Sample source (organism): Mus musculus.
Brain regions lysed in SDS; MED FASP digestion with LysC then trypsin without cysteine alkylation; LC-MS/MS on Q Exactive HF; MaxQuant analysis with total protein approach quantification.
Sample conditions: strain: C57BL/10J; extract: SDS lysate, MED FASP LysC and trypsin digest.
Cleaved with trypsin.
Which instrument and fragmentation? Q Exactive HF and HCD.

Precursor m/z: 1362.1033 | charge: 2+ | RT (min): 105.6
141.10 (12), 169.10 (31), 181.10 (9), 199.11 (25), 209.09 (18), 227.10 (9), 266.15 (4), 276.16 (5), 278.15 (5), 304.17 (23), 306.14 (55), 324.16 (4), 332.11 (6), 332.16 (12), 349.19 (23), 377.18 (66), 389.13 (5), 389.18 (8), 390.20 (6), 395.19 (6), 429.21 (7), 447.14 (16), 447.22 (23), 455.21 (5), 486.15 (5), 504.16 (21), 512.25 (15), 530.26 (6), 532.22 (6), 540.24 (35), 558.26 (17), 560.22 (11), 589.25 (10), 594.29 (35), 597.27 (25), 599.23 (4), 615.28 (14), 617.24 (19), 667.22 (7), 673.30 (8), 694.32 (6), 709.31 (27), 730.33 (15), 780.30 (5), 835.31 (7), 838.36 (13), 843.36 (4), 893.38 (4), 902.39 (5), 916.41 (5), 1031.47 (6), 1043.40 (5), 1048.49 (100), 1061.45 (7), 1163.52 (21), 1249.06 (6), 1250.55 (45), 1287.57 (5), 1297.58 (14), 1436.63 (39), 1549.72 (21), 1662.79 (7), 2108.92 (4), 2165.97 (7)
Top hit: EPPAYGPMCDILWSDPLEDFGNEK
Estimated confidence: 0.99
Modifications: none; Molecular formula: C122H175N27O40S2; Theoretical neutral mass: 2722.1931 Da; Mass error: -0.4 ppm; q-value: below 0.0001; Organism: Mus musculus
Assignments: 1048.49 y9; 377.18 b4-H2O; 306.14 b3-H2O; 1250.55 y11; 1436.63 y12; 594.29 y5; 540.24 b5-H2O; 169.10 int. PA; 709.31 y6; 597.27 b6-H2O; 199.11 a2; 447.22 y4; 1163.52 y10; 1549.72 y13; 209.09 b2-H2O; 558.26 b5; 447.14 int. PMCD; 1297.58 y23++; 615.28 b6; 838.36 y7; 141.10 int. PA-CO; 332.16 int. PAY; 560.22 int. PMCDI; 227.10 b2; 673.30 int. PMCDIL; 389.18 int. PAYG; 2165.97 y19; 1662.79 y14; 429.21 int. PPAY; 1249.06 y22++; 530.26 a5; 390.20 y3; 1031.47 y9-NH3; 694.32 b7-H2O; 395.19 b4; 332.11 int. PMC; 1287.57 b12; 389.13 int. GPMC; 1043.40 b10-H2O; 276.16 y2; 455.21 int. DPLE; 266.15 int. PPA; 324.16 b3; 2108.92 y18